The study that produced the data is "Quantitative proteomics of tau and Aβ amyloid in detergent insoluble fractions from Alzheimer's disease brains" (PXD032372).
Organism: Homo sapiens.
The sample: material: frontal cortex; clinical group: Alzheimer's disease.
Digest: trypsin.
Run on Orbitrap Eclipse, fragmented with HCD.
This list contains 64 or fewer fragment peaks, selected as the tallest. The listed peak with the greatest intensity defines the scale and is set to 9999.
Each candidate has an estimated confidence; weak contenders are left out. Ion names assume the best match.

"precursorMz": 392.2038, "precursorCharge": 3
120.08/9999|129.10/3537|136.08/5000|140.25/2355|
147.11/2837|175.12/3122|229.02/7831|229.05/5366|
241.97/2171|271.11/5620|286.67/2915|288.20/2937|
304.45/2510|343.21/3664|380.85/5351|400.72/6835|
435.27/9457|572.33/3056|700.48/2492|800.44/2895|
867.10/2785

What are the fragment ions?
y1 +R (175.12) | y2 +I (288.20) | y3 +F (435.27) | y4 +H (572.33) | y4(2+) (286.67) | y5(2+) +L (343.21) | y6 +D (800.44) | y6(2+) (400.72) | Imm-F (120.08) | Imm-Y (136.08)

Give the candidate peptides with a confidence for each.
NPYDLHFIR [99%]

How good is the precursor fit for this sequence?
-3.0 ppm, based on a calculated m/z of 392.2050.

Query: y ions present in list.
y1, y2, y3, y4, y5 and y6.